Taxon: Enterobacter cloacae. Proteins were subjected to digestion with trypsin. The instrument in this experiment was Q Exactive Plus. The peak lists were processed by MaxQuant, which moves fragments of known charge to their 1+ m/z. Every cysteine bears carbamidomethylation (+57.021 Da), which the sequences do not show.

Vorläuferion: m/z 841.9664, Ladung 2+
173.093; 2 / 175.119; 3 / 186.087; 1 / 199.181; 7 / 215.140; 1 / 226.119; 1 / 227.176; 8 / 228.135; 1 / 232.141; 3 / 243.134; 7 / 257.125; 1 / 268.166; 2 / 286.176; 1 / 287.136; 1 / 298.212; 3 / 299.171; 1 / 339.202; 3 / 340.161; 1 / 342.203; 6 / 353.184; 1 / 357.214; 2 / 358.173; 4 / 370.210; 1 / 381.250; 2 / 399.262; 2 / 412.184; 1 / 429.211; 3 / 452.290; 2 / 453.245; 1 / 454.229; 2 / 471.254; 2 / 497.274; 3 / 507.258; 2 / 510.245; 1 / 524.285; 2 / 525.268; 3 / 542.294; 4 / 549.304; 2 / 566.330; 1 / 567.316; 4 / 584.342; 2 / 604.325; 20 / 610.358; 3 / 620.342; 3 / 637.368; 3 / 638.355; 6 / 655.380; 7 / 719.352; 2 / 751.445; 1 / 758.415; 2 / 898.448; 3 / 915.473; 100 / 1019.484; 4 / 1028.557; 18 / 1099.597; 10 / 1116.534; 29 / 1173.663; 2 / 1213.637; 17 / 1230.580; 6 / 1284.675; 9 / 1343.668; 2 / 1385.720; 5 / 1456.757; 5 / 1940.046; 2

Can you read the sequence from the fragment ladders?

With m/z 841.9664 and charge 2+, the precursor has a neutral mass of 1681.918 Da.

y series read C-terminus first; origin at water plus a proton (19.018):
y1 175.119: +156.101 = R
y? 604.325: +429.206 = a gap of unknown composition
y? 719.352: +115.027 = D
y? 915.473: +196.121 = maybe P + V; order not shown
y? 1028.557: +113.084 = L/I
y? 1099.597: +71.040 = A
y? 1213.637: +114.040 = N
y? 1284.675: +71.038 = A
y? 1385.720: +101.045 = T
y? 1456.757: +71.037 = A
Intact peptide (MH+) less the final y ion: 226.17 = perhaps L/I + L/I

b ladder as read from the N-terminus, with a proton (1.007) as the base:
b2 227.176: +226.169 = perhaps L/I + L/I
b3 298.212: +71.036 = A
b4 399.262: +101.050 = T
b6 584.342: +185.080 = maybe A + N, or G + Q; order not shown
b7 655.380: +71.038 = A

What the steps support is [gap 226.169]ATANAL[gap 196.121]D[gap 429.206]R; they leave the rest open. Leu and Ile weigh the same, so both are written L.

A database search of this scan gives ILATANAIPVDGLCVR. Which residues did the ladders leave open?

226.169 Da is IL, whose residues add up to 226.168.
196.121 Da is PV, whose residues add up to 196.121.
429.206 Da is GLC[Carbamidomethyl]V, whose residues add up to 429.205.
Total: 1681.919 Da calculated, 1681.918 Da from the precursor.

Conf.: 99%
Fragment ions: [(175.119, "y1"), (604.325, "y5"), (719.352, "y6"), (915.473, "y8"), (1028.557, "y9"), (1099.597, "y10"), (1213.637, "y11"), (1284.675, "y12"), (1385.720, "y13"), (1456.757, "y14"), (227.176, "b2"), (298.212, "b3"), (399.262, "b4"), (584.342, "b6"), (655.380, "b7"), (898.448, "y8-17"), (381.250, "b4-18"), (452.290, "b5-18"), (566.330, "b6-18"), (567.316, "b6-17"), (637.368, "b7-18"), (638.355, "b7-17"), (199.181, "a2"), (173.093, "int. AT"), (186.087, "int. AN"), (257.125, "int. ANA"), (268.166, "int. LAT-18"), (286.176, "int. LAT"), (287.136, "int. TAN"), (299.171, "int. NAI"), (357.214, "int. LATA"), (358.173, "int. ATAN"), (370.210, "int. ANAI")]